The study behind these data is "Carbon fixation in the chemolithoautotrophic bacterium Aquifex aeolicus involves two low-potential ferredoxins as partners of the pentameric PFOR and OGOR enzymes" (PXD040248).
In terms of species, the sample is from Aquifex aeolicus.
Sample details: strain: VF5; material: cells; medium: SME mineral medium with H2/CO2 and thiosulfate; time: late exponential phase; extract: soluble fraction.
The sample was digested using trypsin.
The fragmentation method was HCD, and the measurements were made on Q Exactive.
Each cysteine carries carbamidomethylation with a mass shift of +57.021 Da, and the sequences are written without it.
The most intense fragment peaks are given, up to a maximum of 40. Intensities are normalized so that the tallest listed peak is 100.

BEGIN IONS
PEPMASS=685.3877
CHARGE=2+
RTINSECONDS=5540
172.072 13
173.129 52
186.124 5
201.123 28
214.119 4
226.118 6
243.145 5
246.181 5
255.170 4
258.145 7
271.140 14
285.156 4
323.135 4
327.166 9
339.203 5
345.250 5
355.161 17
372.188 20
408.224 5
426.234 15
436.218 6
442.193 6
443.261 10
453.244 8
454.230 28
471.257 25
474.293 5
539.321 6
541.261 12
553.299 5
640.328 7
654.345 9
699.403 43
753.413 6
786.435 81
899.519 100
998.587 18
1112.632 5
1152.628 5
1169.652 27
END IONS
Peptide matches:
1) SLGNVISPQEVVK [0.99]
Theoretical neutral mass: 1368.7613 Da | Share of listed intensity explained: 89% | Protein: Isoleucine--tRNA ligase (ileS, O66651) | Residues: 628-640 | Measured neutral mass: 1368.761 Da
Matched peaks:
y2 +VK	246.181
y3 +V	345.250
y4 +E	474.293
y6 +PQ	699.403
y7 +S	786.435
y8 +I	899.519
y9 +V	998.587
y10 +N	1112.632
y11 +G	1169.652
b2 +SL	201.123
b3 +G	258.145
b4 +N	372.188
b5 +V	471.257
y11-NH3	1152.628
b4-NH3	355.161
b5-H2O	453.244
b5-NH3	454.230
b7-NH3	654.345
a2	173.129
a5	443.261
int(GN)	172.072
int(NV-CO)	186.124
int(NV)	214.119
int(PQ)	226.118
int(GNV)	271.140
int(LGN)	285.156
int(ISPQ)	426.234
int(SPQE)	442.193
int(PQEVV)	553.299